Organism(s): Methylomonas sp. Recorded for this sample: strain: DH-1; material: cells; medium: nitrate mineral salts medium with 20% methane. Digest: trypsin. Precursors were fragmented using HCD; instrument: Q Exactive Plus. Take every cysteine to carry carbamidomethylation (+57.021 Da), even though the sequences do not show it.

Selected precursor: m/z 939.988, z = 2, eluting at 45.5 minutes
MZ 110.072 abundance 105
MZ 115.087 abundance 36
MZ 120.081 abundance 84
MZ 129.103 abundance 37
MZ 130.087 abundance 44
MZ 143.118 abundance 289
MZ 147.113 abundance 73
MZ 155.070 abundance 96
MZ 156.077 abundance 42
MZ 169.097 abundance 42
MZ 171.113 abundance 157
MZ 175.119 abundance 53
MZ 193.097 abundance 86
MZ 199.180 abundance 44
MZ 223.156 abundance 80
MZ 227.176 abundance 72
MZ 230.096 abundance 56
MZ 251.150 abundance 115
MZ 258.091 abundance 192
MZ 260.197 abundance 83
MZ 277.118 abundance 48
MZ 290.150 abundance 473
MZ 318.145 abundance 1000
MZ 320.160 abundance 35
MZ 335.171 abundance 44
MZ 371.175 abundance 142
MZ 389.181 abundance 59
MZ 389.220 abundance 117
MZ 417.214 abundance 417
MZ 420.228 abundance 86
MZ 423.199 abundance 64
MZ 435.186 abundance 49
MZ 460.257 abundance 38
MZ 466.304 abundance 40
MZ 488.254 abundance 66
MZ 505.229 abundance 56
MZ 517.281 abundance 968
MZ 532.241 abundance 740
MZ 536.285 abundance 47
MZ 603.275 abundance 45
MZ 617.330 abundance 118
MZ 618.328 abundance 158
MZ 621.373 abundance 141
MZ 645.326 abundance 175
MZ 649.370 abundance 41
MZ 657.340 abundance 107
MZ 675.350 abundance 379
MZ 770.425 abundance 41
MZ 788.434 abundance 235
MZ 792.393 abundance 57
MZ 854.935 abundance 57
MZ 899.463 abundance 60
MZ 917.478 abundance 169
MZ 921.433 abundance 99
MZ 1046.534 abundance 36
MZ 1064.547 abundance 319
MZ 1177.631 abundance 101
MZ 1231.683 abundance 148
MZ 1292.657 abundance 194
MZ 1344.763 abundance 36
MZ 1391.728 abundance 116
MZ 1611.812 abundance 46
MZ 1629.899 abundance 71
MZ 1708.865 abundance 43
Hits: not identified
Measured neutral mass: 1877.961 Da